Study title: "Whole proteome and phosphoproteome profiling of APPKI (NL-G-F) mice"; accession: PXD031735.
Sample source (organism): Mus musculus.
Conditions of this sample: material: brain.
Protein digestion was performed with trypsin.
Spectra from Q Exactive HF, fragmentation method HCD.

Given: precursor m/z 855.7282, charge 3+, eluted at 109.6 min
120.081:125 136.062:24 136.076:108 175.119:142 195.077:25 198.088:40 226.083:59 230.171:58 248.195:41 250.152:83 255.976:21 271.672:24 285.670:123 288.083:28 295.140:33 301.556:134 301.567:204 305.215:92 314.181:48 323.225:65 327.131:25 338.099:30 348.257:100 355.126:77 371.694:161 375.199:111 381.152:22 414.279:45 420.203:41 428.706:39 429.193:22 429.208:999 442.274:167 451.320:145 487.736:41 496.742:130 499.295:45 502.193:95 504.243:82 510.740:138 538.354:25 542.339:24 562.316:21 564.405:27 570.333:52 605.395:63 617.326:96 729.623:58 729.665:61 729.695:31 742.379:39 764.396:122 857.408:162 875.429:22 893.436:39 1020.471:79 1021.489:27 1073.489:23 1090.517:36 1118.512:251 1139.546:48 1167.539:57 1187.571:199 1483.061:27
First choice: (+304.21)-HGAGDDYFIPS(+79.97)QEFLEAER
Conf.: 0.99
Modified residues: a TMTpro tag on the N-terminus and phosphorylation on S11 | Molecular formula: C105[13C]7H163N26[15N]2O39P | Theoretical neutral mass: 2564.1545 Da | Mass error: +3.2 ppm | Intensity explained: 63% | Bond coverage: 15 of 18 | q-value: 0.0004 | Protein's organism: Mus musculus | Neutral mass: 2564.163 Da | Order taken from the database: I9-S11, A17-E18
Assigned peaks: 175.119 y1 +R; 375.199 y3 +AE; 504.243 y4 +E; 617.326 y5 +L; 764.396 y6 +F; 893.436 y7 +E; 1021.489 y8 +Q; 442.274 b1 +(+304.21)-H; 499.295 b2 +G; 250.152 b2(2+); 570.333 b3 +A; 285.670 b3(2+); 314.181 b4(2+) +G; 742.379 b5 +D; 371.694 b5(2+); 857.408 b6 +D; 429.208 b6(2+); 1020.471 b7 +Y; 510.740 b7(2+); 1167.539 b8 +F; 875.429 y7-H2O; 1090.517 y9-H3PO4; 1187.571 y10-H3PO4; 420.203 b6-H2O(2+); 414.279 a1; 542.339 a3; 1139.546 a8; 288.083 int(GDD); 120.081 immonium F; 136.076 immonium Y; 305.215 cleaved tag